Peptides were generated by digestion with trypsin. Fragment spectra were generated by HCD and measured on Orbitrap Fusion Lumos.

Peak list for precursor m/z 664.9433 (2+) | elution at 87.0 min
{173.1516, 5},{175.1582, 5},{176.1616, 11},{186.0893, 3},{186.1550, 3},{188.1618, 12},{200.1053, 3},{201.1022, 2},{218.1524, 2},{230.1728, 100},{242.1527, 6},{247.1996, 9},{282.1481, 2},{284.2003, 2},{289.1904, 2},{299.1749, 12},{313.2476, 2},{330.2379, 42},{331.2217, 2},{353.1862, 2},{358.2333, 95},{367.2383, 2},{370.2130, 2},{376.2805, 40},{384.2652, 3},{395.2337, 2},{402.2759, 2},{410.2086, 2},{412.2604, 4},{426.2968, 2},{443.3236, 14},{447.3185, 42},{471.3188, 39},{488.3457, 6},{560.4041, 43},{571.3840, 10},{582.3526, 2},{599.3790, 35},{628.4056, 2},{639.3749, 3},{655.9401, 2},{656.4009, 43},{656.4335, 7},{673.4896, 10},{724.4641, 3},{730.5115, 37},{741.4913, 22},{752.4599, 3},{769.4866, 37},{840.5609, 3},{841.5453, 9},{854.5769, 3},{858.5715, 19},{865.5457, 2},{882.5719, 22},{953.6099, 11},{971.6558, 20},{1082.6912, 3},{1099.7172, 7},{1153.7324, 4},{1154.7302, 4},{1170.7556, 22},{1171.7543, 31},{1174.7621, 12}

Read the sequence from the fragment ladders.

Converting the precursor at m/z 664.9433 (2+) to neutral mass gives 1327.872 Da.

y ions read from the C-terminal end; the starting point is water plus a proton (19.018):
y1 376.2805: +357.2627 = K(+229.16)
y2 447.3185: +71.0380 = A
y3 560.4041: +113.0856 = L/I
y4 673.4896: +113.0855 = L/I
y5 730.5115: +57.0219 = G
y6 858.5715: +128.0600 = Q
y7 971.6558: +113.0843 = L/I
Gap from the last y ion to MH+: 357.22 = Q with the terminal +229.16

b series (read from the N-terminus; start 1.007, a proton):
b1 358.2333: +357.2260 = Q with the terminal +229.16
b2 471.3188: +113.0855 = L/I
b3 599.3790: +128.0602 = Q
b4 656.4009: +57.0219 = G
b5 769.4866: +113.0857 = L/I
b6 882.5719: +113.0853 = L/I
b7 953.6099: +71.0380 = A
MH+ - H2O - last b ion: 357.26 = K(+229.16)

Match: (+229.16)-QLQGILAK(+229.16), calculated mass 1327.859 Da. Note that the steps do not separate L from I.

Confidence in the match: 99%
Annotated peaks: 376.2805 = y1 +K(+229.16); 447.3185 = y2 +A; 560.4041 = y3 +L; 673.4896 = y4 +I; 730.5115 = y5 +G; 858.5715 = y6 +Q; 971.6558 = y7 +L; 358.2333 = b1 +(+229.16)-Q; 471.3188 = b2 +L; 599.3790 = b3 +Q; 656.4009 = b4 +G; 769.4866 = b5 +I; 882.5719 = b6 +L; 953.6099 = b7 +A; 841.5453 = y6-NH3; 582.3526 = b3-NH3; 639.3749 = b4-NH3; 752.4599 = b5-NH3; 865.5457 = b6-NH3; 330.2379 = a1; 443.3236 = a2; 571.3840 = a3; 628.4056 = a4; 741.4913 = a5; 854.5769 = a6; 655.9401 = parent-H2O²⁺; 656.4335 = parent-NH3²⁺; 186.0893 = QG internal; 242.1527 = LQ internal; 284.2003 = GIL internal; 299.1749 = LQG internal; 412.2604 = LQGI internal; 230.1728 = cleaved tag